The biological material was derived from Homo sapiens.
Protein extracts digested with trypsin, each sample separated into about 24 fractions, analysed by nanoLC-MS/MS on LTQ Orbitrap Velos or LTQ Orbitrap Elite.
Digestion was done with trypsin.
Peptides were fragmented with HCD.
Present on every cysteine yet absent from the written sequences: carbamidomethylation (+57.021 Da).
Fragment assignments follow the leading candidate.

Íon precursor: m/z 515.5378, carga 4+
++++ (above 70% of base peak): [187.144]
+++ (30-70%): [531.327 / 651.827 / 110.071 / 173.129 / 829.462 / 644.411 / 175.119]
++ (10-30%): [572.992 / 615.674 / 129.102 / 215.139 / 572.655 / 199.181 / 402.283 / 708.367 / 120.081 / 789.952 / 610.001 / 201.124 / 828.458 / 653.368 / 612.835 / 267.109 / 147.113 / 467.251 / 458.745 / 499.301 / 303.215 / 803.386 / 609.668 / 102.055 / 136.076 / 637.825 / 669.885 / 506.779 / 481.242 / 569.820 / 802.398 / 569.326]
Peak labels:
y1 +R	175.119
y2 +K	303.215
y3 +V	402.283
y4 +E	531.327
y5 +L	644.411
y9^2	569.326
y10^2 +S	612.835
y13^2 +LQL	789.952
y14^3 +H	572.655
y15^3 +E	615.674
y16^3 +L	653.368
b2 +TL	215.139
b4 +EH	481.242
b11^2	651.827
b12^2 +L	708.367
a2	187.144
int LS-28	173.129
int LS	201.124
int EH	267.109
E immonium	102.055
H immonium	110.071
y14^3 M+1	572.992
Call: TLEHLQLSHDQLLEVKR (0.99)
Elemental formula: C90H151N27O28
Explained intensity: 66%
Bond coverage: 12 of 16
Taxon: Homo sapiens